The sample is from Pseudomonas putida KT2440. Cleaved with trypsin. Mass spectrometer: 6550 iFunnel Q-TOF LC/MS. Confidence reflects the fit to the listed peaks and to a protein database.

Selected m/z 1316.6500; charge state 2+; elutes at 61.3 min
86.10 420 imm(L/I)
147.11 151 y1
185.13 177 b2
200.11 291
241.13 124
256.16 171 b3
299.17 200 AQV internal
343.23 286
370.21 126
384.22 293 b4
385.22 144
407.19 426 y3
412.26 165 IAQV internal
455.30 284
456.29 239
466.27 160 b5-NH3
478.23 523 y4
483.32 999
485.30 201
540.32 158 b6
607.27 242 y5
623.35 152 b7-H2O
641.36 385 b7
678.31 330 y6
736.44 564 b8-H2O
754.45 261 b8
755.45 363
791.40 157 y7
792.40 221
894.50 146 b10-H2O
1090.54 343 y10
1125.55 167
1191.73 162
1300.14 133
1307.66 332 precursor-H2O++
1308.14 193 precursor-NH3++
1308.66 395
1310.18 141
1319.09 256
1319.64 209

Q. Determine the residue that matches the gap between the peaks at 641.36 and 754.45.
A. Spacing 113.09 -> leucine or isoleucine (L/I), residue mass 113.08.

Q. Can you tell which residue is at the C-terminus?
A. It is lysine (K).

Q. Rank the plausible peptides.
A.
- AIAQVGTISANSDNSIGEIIAEAMEK (firm, 99%)

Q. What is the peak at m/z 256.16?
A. The peak at m/z 256.16 is the ion b3, which here means the first 3 residues (AIA), charge 1+.

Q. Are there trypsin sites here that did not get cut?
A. The peptide contains none.